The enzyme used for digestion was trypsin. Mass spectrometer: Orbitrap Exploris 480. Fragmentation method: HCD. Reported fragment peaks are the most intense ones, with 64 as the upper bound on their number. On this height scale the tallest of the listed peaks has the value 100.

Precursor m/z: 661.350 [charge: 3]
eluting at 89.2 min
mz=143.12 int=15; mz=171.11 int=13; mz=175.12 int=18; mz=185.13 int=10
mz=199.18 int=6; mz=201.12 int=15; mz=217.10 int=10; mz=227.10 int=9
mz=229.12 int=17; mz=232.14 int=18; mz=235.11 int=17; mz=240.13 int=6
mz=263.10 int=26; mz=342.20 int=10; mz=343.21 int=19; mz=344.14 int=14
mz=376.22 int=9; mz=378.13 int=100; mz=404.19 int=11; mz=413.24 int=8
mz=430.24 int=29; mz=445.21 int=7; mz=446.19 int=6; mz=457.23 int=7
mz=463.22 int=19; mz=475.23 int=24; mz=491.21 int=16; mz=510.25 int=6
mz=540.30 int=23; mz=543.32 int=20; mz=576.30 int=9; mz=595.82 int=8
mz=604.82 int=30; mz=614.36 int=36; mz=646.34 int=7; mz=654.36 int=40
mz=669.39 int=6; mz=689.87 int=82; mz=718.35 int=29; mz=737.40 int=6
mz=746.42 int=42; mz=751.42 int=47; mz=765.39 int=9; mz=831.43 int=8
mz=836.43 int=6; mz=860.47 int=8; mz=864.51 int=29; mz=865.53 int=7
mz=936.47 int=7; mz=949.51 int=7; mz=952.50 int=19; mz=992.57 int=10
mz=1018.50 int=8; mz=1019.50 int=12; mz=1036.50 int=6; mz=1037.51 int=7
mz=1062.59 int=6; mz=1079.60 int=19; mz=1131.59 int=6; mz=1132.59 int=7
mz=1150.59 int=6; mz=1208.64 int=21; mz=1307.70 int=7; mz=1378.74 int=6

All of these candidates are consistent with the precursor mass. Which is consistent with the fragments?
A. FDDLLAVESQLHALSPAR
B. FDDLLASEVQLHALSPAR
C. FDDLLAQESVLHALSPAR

A, namely FDDLLAVESQLHALSPAR. Matched b and y ions: 22 for A, 18 for B and 17 for C.

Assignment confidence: 0.99
Peaks accounted for:
ion	m/z
internal AV-CO	143.12
internal AV	171.11
y1	175.12
internal LA	185.13
internal LS	201.12
internal DL	229.12
a2	235.11
b2	263.10
internal DLL	342.20
y3	343.21
internal DDL	344.14
y7++	376.22
b3	378.13
internal DLLA	413.24
y4	430.24
internal DDLL	457.23
a4	463.22
b4	491.21
y10++	540.30
y5	543.32
y11-H2O++	595.82
y11++	604.82
y6	614.36
y12++	654.36
y13++	689.87
y14++	746.42
y7	751.42
y16++	860.47
y8	864.51
y9	992.57
y10	1079.60
y11	1208.64
y12	1307.70
y13	1378.74